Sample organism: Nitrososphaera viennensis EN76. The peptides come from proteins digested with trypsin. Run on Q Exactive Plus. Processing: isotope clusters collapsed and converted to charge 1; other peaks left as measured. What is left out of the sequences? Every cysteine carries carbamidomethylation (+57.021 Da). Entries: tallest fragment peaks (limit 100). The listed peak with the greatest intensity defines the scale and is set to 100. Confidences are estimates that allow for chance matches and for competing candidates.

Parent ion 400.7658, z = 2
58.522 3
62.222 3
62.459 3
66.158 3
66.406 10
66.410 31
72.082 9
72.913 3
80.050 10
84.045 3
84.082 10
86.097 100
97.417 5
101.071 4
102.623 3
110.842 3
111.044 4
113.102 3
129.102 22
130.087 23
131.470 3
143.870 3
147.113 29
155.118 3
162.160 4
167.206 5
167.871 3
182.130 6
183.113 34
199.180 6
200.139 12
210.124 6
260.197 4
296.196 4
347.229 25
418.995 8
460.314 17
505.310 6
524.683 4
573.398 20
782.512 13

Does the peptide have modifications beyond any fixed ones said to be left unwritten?
No reportable modification.

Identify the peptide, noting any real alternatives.
QVIISLK
Confidence in the match: 99%
Competing matches: none close

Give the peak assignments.
imm L/I = 86.097 | y1+ = 147.113 | y3+ = 347.229 | y1-NH3+ = 130.087 | y1-H2O+ = 129.102 | y5+ = 573.398 | y4+ = 460.314 | a2+ = 200.139 | imm K-NH3 = 84.082 | imm V = 72.082 | b2-H2O+ = 210.124 | a1+ = 101.071 | y2+ = 260.197 | imm Q-NH3 = 84.045

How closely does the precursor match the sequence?
We calculate m/z 400.7656, so the error is +0.4 ppm.